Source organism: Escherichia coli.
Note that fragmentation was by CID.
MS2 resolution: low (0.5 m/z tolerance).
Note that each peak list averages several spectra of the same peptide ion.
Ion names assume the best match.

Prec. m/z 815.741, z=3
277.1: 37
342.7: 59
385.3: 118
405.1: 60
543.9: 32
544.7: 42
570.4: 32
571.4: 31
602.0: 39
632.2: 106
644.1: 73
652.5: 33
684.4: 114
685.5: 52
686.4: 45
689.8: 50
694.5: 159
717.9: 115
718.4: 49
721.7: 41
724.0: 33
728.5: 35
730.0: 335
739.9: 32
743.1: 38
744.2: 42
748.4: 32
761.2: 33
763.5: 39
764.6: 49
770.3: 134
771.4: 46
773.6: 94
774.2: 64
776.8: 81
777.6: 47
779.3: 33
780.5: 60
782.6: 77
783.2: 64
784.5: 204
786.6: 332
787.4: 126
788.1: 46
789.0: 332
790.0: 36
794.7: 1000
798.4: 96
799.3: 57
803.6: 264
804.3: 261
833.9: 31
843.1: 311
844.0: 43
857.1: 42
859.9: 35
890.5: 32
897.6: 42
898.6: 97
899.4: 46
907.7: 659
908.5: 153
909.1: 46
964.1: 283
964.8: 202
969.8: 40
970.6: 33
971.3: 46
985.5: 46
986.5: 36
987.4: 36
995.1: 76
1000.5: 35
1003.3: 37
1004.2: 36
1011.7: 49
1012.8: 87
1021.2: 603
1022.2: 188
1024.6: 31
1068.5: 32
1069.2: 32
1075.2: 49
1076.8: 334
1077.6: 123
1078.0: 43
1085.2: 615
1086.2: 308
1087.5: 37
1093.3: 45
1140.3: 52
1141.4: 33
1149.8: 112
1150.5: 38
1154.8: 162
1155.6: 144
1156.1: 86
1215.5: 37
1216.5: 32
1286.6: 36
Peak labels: 385.3 (y3); 570.4 (y5); 684.4 (y6); 985.5 (y8); 1215.5 (y10); 1286.6 (y11); 694.5 (y12²⁺); 730.0 (y13²⁺); 786.6 (y14²⁺); 843.1 (y15²⁺); 907.7 (y16²⁺); 964.1 (y17²⁺); 1021.2 (y18²⁺); 1085.2 (y19²⁺); 1149.8 (y20²⁺); 277.1 (b2); 405.1 (b3); 632.2 (b5); 898.6 (y16-H2O²⁺); 685.5 (y6+i); 986.5 (y8+i); 1216.5 (y10+i)
Top hit: M[Oxidation]EQNLELLATAETWDNGKPIR
Estimated probability: 99%
Mods: oxidation on M1 | Calculated mass: 2444.2006 Da | Matched intensity: 38% | Residues the ladder does not order: E12-T13, W14-D15, G17-K18, P19-R21